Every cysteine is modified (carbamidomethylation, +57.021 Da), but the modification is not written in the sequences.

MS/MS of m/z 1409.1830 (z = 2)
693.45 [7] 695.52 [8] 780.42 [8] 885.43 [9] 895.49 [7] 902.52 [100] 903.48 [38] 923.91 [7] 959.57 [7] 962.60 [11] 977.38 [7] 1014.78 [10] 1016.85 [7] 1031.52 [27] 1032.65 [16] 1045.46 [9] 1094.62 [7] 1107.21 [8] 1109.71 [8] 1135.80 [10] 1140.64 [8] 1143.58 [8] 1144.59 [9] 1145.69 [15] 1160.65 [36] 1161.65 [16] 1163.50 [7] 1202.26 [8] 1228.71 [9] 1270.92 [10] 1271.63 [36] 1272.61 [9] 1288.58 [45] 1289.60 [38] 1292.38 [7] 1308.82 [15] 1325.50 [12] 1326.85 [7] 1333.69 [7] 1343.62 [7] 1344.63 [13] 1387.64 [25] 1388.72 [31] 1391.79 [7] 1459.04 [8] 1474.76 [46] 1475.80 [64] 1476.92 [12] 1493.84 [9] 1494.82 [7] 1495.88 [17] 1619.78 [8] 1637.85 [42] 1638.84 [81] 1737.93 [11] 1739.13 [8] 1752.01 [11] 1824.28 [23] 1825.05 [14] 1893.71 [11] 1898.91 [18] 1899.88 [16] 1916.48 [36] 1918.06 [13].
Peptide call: STITSVYQNSVYSVQEEPLNLSCAK
Match confidence: 90%
Modifications: only the fixed ones | Chemical formula: C121H193N31O44S | Theoretical neutral mass: 2816.3538 Da | Mass error: -0.8 ppm | Backbone bonds with an ion: 7 of 24 | Species: Homo sapiens | Residues whose order the peaks leave open: S1-V11, P18-K25
Marked peaks: 885.43 (y8-17), 902.52 (y8), 903.48 (y8 iso1), 977.38 (b9-17), 1031.52 (y9), 1032.65 (y9 iso1), 1143.58 (y10-17), 1160.65 (y10), 1161.65 (y10 iso1), 1163.50 (b11-17), 1271.63 (y11-17), 1272.61 (y11-17 iso1), 1288.58 (y11), 1289.60 (y11 iso1), 1343.62 (b12), 1387.64 (y12), 1474.76 (y13), 1619.78 (y14-18), 1637.85 (y14), 1898.91 (b17-17), 1899.88 (b17-17 iso1)

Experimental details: Taxonomy: Homo sapiens. enzyme=trypsin. These spectra were measured on LTQ Orbitrap Elite. Fragment m/z values are accurate only to about 0.5.